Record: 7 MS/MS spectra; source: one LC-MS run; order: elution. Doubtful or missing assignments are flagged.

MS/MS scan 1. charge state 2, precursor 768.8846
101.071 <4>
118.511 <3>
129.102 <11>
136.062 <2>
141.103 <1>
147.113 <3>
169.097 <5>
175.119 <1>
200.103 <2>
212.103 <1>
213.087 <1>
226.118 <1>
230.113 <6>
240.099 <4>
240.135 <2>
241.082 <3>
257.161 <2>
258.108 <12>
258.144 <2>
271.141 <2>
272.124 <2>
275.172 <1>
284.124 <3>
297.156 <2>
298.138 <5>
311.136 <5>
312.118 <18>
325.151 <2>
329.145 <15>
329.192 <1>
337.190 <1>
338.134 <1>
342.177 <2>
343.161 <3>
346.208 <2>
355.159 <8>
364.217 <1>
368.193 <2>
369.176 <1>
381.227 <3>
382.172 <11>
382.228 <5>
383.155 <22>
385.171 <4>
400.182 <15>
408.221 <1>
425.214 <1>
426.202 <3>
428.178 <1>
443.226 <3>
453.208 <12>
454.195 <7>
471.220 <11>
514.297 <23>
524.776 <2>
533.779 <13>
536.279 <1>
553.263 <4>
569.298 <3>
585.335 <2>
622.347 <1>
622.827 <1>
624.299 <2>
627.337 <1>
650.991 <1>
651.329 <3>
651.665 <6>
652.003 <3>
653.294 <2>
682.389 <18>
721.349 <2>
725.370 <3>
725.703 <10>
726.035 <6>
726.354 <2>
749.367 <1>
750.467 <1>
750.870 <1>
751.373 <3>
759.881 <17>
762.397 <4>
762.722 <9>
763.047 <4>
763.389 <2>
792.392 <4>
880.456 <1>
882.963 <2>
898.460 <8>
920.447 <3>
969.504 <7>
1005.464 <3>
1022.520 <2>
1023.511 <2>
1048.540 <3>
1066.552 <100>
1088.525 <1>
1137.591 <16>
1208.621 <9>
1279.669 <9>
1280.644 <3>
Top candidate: QEAAAPAESPAPAAQK
Match confidence: secure, 99%
Could also be: n/a
Mass error: -2.2 ppm | Backbone bonds with an ion: 12 of 15
Ion assignments:
m/z 101.07: a1
m/z 129.10: y1-H2O
m/z 141.10: AP-CO internal
m/z 147.11: y1
m/z 169.10: AP internal
m/z 200.10: AQ internal
m/z 230.11: a2
m/z 240.10: b2-H2O
m/z 240.14: AAP internal
m/z 241.08: b2-NH3
m/z 257.16: y2-H2O
m/z 258.11: b2
m/z 258.14: y2-NH3
m/z 271.14: AAQ internal
m/z 272.12: EAA internal
m/z 275.17: y2
m/z 298.14: PAE internal
m/z 311.14: b3-H2O
m/z 312.12: b3-NH3
m/z 329.15: b3
m/z 343.16: EAAA internal
m/z 346.21: y3
m/z 368.19: PAAQ internal
m/z 369.18: APAE internal
m/z 382.17: b4-H2O
m/z 383.16: b4-NH3
m/z 385.17: PAES internal
m/z 400.18: b4
m/z 408.22: PAPAA internal
m/z 443.23: a5
m/z 453.21: b5-H2O
m/z 454.20: b5-NH3
m/z 471.22: b5
m/z 514.30: y5
m/z 524.78: y11-H2O 2+
m/z 533.78: y11 2+
m/z 536.28: PAPAAQ internal
m/z 553.26: PAESPA internal
m/z 569.30: y12 2+
m/z 585.34: y6
m/z 682.39: y7
m/z 759.88: precursor-H2O 2+
m/z 880.46: y9-H2O
m/z 898.46: y9
m/z 969.50: y10
m/z 1005.46: b11-H2O
m/z 1048.54: y11-H2O
m/z 1066.55: y11
m/z 1137.59: y12
m/z 1208.62: y13
m/z 1279.67: y14

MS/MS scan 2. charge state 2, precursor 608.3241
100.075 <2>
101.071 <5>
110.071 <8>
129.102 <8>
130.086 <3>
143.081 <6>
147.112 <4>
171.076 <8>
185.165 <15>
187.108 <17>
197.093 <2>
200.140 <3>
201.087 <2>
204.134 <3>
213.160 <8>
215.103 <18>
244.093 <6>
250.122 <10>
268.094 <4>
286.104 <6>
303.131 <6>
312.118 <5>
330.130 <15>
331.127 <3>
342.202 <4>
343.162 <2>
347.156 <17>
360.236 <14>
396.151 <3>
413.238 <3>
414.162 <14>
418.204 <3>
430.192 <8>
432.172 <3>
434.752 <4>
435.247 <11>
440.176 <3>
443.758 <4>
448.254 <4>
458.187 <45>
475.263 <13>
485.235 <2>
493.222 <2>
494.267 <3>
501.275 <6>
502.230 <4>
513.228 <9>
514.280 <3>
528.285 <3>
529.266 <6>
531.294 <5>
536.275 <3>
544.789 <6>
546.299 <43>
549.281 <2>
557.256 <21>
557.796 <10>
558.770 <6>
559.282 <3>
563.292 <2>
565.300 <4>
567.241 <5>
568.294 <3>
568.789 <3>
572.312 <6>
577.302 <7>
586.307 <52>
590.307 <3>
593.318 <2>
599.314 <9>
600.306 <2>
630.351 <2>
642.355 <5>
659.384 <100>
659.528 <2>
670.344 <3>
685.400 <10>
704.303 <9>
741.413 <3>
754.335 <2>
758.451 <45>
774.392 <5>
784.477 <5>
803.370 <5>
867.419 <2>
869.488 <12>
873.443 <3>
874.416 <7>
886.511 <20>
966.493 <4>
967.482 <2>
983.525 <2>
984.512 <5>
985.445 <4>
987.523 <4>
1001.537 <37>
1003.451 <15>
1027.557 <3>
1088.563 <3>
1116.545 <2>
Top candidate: [Delta:H(2)C(2)]-TSDQVLADRGK
Match confidence: probable, 85%
Could also be: none of these (outside chance, 15%)
Mass error: +6.7 ppm | Backbone bonds with an ion: 10 of 10
Ion assignments:
m/z 100.08: a1
m/z 101.07: Q immonium
m/z 129.10: y1-H2O
m/z 130.09: y1-NH3
m/z 147.11: y1
m/z 185.17: VL-CO internal
m/z 187.11: a2
m/z 197.09: b2-H2O
m/z 204.13: y2
m/z 213.16: VL internal
m/z 215.10: b2
m/z 244.09: DQ internal
m/z 312.12: b3-H2O
m/z 330.13: b3
m/z 331.13: SDQ internal
m/z 343.16: DQV internal
m/z 360.24: y3
m/z 430.19: a4
m/z 434.75: y8-H2O 2+
m/z 435.25: y8-NH3 2+
m/z 440.18: b4-H2O
m/z 443.76: y8 2+
m/z 458.19: b4
m/z 475.26: y4
m/z 501.28: y9 2+
m/z 528.29: y5-H2O
m/z 536.28: y10-NH3 2+
m/z 544.79: y10 2+
m/z 546.30: y5
m/z 557.26: b5
m/z 599.31: precursor-H2O 2+
m/z 642.36: y6-NH3
m/z 659.38: y6
m/z 670.34: b6
m/z 758.45: y7
m/z 869.49: y8-NH3
m/z 886.51: y8
m/z 983.53: y9-H2O
m/z 984.51: y9-NH3
m/z 1001.54: y9
m/z 1088.56: y10

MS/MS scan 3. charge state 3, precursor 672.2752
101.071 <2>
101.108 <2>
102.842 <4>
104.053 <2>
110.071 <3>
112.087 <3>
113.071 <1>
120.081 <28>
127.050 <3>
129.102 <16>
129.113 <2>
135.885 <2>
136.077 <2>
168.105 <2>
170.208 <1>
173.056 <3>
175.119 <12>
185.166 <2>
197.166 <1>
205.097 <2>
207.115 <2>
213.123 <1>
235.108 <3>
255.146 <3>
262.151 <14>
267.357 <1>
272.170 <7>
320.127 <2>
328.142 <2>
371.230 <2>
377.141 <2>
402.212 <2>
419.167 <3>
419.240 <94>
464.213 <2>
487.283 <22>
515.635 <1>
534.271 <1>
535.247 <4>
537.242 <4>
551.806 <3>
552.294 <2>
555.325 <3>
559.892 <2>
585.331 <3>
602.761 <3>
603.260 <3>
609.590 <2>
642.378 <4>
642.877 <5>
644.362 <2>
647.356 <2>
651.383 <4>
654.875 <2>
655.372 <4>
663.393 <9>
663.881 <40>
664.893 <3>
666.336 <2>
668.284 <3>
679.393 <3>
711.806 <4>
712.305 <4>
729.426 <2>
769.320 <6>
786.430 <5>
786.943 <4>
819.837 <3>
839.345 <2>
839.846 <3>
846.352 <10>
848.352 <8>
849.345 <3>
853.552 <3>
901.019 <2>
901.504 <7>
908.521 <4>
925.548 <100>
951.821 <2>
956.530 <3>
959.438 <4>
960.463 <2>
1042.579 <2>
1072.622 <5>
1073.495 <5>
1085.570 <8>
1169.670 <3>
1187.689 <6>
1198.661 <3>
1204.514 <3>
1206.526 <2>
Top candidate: GDFGTDSMMNIC[Propionamide]HASDSR
Match confidence: favoured, 75%
Could also be: none of these (outside chance, 25%)
Ion assignments:
m/z 104.05: M immonium
m/z 110.07: H immonium
m/z 112.09: R-NH3 immonium
m/z 120.08: F immonium
m/z 129.11: R immonium
m/z 173.06: b2
m/z 175.12: y1
m/z 262.15: y2
m/z 320.13: b3
m/z 328.14: y6-NH3 2+
m/z 377.14: b4
m/z 464.21: y4
m/z 535.25: y5
m/z 537.24: y9 2+
m/z 602.76: y10 2+
m/z 603.26: y10 2+ isotope
m/z 668.28: y11 2+
m/z 711.81: y12 2+
m/z 712.31: y12 2+ isotope
m/z 769.32: y13 2+
m/z 819.84: b15 2+
m/z 839.35: y15-H2O 2+
m/z 839.85: y15-NH3 2+
m/z 846.35: y7
m/z 848.35: y15 2+
m/z 959.44: y8
m/z 1073.50: y9
m/z 1204.51: y10

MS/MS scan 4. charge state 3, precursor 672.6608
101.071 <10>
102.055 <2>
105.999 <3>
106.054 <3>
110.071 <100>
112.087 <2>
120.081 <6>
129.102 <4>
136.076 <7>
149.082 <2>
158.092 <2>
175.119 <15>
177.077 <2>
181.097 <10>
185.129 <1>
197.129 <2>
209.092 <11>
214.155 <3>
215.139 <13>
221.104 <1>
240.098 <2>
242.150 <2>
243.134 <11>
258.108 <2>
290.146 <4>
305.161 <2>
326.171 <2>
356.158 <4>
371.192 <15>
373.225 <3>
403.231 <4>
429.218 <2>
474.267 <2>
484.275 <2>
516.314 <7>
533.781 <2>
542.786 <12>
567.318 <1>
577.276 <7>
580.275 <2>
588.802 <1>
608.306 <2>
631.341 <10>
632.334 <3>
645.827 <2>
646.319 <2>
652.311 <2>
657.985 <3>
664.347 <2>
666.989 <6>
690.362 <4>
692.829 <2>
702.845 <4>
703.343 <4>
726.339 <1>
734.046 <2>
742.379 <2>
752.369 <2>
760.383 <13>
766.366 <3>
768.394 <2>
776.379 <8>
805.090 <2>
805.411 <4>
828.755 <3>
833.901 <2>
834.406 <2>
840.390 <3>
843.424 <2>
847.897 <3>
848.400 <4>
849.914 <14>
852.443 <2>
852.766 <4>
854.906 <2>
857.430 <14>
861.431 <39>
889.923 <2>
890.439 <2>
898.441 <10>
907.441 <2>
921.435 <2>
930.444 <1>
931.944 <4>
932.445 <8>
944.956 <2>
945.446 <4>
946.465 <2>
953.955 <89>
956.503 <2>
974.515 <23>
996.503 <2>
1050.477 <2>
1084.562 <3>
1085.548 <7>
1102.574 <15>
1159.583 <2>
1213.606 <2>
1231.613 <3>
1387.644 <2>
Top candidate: HT[Dehydrated]PFFNNYRPQFYFR
Match confidence: probable, 90%
Could also be: n/a
Mass error: +0.7 ppm | Backbone bonds with an ion: 12 of 14
Ion assignments:
m/z 101.07: Q immonium
m/z 110.07: H immonium
m/z 112.09: R-NH3 immonium
m/z 120.08: F immonium
m/z 136.08: Y immonium
m/z 158.09: y1-NH3
m/z 175.12: y1
m/z 221.10: b2
m/z 305.16: y2-NH3
m/z 429.22: y6 2+
m/z 580.28: b9 2+
m/z 588.80: y8 2+
m/z 645.83: y9 2+
m/z 666.99: precursor-NH3 3+
m/z 692.83: b11 2+
m/z 702.85: y10 2+
m/z 703.34: y10 2+ isotope
m/z 726.34: b6
m/z 760.38: y5
m/z 766.37: b12 2+
m/z 776.38: y11 2+
m/z 847.90: b13 2+
m/z 848.40: b13 2+ isotope
m/z 849.91: y12 2+
m/z 857.43: y6
m/z 889.92: y13-NH3 2+
m/z 898.44: y13 2+
m/z 921.44: b14 2+
m/z 996.50: y7-NH3
m/z 1159.58: y8-NH3
m/z 1387.64: y10-NH3

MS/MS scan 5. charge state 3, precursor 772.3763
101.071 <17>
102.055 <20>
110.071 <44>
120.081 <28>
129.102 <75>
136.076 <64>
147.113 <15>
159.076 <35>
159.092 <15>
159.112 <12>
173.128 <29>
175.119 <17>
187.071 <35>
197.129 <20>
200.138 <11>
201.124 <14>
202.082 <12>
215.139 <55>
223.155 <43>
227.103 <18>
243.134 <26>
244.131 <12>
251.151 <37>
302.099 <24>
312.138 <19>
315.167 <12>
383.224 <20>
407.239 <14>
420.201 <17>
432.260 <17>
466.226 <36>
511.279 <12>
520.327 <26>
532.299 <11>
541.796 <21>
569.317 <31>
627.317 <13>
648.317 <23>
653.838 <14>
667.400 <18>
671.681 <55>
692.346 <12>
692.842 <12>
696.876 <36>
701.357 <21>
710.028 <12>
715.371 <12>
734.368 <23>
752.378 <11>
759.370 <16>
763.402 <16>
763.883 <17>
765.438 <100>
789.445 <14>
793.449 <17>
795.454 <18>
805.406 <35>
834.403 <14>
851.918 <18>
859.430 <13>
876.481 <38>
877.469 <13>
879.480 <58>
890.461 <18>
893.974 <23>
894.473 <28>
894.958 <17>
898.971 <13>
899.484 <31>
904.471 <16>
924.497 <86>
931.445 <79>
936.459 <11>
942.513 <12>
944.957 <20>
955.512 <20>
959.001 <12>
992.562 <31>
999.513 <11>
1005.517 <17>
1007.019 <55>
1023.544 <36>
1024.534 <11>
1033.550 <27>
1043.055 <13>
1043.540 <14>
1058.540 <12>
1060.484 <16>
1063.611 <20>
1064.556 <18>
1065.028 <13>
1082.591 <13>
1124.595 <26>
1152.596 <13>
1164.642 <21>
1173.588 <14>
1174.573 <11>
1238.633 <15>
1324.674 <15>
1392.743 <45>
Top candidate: DADPESQAAKKLEPWIDNMR with an M+1 precursor
Match confidence: secure, 99%
Could also be: n/a
Backbone bonds with an ion: 12 of 19
Ion assignments:
m/z 101.07: Q immonium
m/z 102.06: E immonium
m/z 159.08: a2
m/z 159.09: W immonium
m/z 175.12: y1
m/z 187.07: b2
m/z 302.10: b3
m/z 420.20: y3
m/z 466.23: y7 2+
m/z 648.32: y5
m/z 671.68: y17 3+
m/z 692.35: b13 2+
m/z 692.84: b13 2+ isotope
m/z 715.37: y11 2+
m/z 834.40: y6
m/z 890.46: b16 2+
m/z 893.97: y15 2+
m/z 894.47: y15 2+ isotope
m/z 931.45: y7
m/z 1007.02: y17 2+
m/z 1060.48: y8
m/z 1173.59: y9

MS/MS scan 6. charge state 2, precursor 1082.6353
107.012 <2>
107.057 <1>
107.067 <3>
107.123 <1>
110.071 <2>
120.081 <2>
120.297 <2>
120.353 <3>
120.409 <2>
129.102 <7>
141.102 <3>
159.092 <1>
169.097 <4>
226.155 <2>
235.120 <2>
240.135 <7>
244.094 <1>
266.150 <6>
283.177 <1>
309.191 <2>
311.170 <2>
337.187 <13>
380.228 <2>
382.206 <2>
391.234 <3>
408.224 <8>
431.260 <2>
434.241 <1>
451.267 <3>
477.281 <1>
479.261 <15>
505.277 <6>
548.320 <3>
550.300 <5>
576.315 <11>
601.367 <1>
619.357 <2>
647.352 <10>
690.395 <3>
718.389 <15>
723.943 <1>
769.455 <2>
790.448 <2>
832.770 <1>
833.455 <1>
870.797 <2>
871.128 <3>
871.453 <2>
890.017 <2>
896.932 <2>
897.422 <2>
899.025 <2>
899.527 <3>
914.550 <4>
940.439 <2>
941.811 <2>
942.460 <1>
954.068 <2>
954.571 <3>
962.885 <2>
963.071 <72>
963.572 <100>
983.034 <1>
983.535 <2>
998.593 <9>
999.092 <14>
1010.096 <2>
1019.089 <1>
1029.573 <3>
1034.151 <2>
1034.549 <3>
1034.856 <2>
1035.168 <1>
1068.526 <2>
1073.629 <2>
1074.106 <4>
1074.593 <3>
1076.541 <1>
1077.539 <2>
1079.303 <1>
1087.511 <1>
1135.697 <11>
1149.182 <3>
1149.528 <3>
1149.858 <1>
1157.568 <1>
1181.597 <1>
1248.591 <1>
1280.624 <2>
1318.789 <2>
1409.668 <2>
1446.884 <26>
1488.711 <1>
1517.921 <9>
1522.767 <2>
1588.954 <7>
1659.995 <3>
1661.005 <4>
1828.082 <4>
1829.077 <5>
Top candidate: PAAPPAAAAPTIPLRPAGLGGGIK
Match confidence: secure, 99%
Could also be: n/a
Mass error: +1.5 ppm | Backbone bonds with an ion: 12 of 23
Ion assignments:
m/z 129.10: y1-H2O
m/z 141.10: a2
m/z 169.10: b2
m/z 240.14: b3
m/z 266.15: APP internal
m/z 309.19: a4
m/z 311.17: PAAA internal
m/z 337.19: b4
m/z 382.21: PAAAA internal
m/z 408.22: PPAAA internal
m/z 431.26: y5
m/z 434.24: b5
m/z 477.28: a6
m/z 479.26: PPAAAA internal
m/z 505.28: b6
m/z 548.32: a7
m/z 576.32: b7
m/z 601.37: y7
m/z 619.36: a8
m/z 647.35: b8
m/z 690.40: a9
m/z 718.39: b9
m/z 723.94: y15 2+
m/z 769.46: y9
m/z 914.55: y20 2+
m/z 954.07: y21-H2O 2+
m/z 954.57: y21-H2O 2+ isotope
m/z 963.07: y21 2+
m/z 963.57: y21 2+ isotope
m/z 998.59: y22 2+
m/z 999.09: y22 2+ isotope
m/z 1029.57: b12
m/z 1073.63: precursor-H2O 2+
m/z 1135.70: y12
m/z 1446.88: y15
m/z 1517.92: y16
m/z 1588.95: y17
m/z 1660.00: y18
m/z 1661.01: y18 isotope
m/z 1828.08: y20
m/z 1829.08: y20 isotope

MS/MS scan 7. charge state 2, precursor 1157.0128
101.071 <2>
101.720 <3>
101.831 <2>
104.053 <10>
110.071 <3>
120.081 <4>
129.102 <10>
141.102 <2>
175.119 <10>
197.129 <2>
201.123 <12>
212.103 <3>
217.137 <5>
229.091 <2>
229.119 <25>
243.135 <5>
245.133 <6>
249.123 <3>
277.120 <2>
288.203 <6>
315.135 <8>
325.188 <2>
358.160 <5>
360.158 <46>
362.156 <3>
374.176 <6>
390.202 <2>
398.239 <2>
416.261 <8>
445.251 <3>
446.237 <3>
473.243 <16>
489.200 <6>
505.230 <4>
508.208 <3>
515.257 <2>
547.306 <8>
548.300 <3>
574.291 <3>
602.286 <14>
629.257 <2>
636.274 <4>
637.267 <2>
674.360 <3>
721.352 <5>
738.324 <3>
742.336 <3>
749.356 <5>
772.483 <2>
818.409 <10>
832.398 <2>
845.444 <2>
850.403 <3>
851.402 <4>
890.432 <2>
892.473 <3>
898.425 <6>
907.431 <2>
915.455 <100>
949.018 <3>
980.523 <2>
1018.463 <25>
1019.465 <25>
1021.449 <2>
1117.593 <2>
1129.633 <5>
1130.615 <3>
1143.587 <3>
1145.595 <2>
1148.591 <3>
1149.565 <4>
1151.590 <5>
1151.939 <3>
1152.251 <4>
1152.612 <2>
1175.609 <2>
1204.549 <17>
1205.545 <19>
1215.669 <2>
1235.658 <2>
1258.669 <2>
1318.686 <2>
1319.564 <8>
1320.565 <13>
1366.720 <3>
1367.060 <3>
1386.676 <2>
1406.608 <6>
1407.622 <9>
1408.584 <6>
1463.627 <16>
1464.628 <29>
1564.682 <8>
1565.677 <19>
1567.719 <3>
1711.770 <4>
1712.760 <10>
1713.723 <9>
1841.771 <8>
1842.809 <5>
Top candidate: DLMIEFTGSDWCPPC[Propionamide]MQLR
Match confidence: probable, 90%
Could also be: n/a
Mass error: +0.5 ppm | Backbone bonds with an ion: 17 of 18
Ion assignments:
m/z 101.07: Q immonium
m/z 104.05: M immonium
m/z 120.08: F immonium
m/z 175.12: y1
m/z 201.12: a2
m/z 217.14: LM-CO internal
m/z 229.12: b2
m/z 243.14: IE internal
m/z 245.13: LM internal
m/z 249.12: FT internal
m/z 277.12: EF internal
m/z 288.20: y2
m/z 360.16: b3
m/z 374.18: MIE internal
m/z 390.20: IEF internal
m/z 416.26: y3
m/z 445.25: a4
m/z 473.24: b4
m/z 547.31: y4
m/z 574.29: a5
m/z 602.29: b5
m/z 721.35: y5
m/z 749.36: b6
m/z 818.41: y6
m/z 832.40: b7-H2O
m/z 850.40: b7
m/z 898.43: y7-NH3
m/z 907.43: b8
m/z 915.46: y7
m/z 1018.46: y8
m/z 1019.47: y8 isotope
m/z 1204.55: y9
m/z 1205.55: y9 isotope
m/z 1319.56: y10
m/z 1406.61: y11
m/z 1407.62: y11 isotope
m/z 1463.63: y12
m/z 1564.68: y13
m/z 1711.77: y14

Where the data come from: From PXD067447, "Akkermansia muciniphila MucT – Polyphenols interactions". The biological material was derived from Akkermansia muciniphila ATCC BAA-835. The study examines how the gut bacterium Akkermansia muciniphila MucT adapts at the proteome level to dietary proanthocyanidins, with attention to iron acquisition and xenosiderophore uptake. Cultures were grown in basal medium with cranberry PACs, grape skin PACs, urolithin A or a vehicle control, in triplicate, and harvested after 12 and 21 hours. Protein digestion was performed with trypsin. The instrument in this experiment was Orbitrap Exploris 480; ions were fragmented by HCD.